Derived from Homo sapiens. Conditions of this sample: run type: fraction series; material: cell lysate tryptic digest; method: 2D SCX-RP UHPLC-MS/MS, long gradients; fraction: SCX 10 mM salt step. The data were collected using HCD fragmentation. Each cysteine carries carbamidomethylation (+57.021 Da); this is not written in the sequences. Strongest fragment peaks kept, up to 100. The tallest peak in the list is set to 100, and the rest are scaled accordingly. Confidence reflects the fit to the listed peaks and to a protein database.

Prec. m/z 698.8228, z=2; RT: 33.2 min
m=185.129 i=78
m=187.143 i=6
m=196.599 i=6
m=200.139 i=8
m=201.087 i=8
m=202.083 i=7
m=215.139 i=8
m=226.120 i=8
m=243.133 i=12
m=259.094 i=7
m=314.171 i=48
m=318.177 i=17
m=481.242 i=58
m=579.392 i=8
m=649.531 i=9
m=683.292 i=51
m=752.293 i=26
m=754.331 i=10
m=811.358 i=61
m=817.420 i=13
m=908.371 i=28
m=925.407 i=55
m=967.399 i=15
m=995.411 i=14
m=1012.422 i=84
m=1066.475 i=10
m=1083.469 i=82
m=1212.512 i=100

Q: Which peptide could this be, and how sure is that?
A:
#1 AIEASNGASDYGNK, high, 99%

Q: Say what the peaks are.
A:
1212.51	y12
1012.42	y10
1083.47	y11
185.13	b2
811.36	y8
481.24	y4
925.41	y9
683.29	y6
314.17	b3
908.37	y9-NH3
318.18	y3
995.41	y10-NH3
243.13	int(IE)
754.33	y7
201.09	int(EA)
215.14	int(IE-CO)
202.08	int(SN)

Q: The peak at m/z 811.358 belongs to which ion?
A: Peak m/z 811.358 -> y8: the last 8 residues (GASDYGNK), charge 1+.

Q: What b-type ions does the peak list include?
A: b2 and b3.

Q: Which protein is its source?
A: Phosphoribosylformylglycinamidine synthase (PFAS, O15067), residues 382 to 395.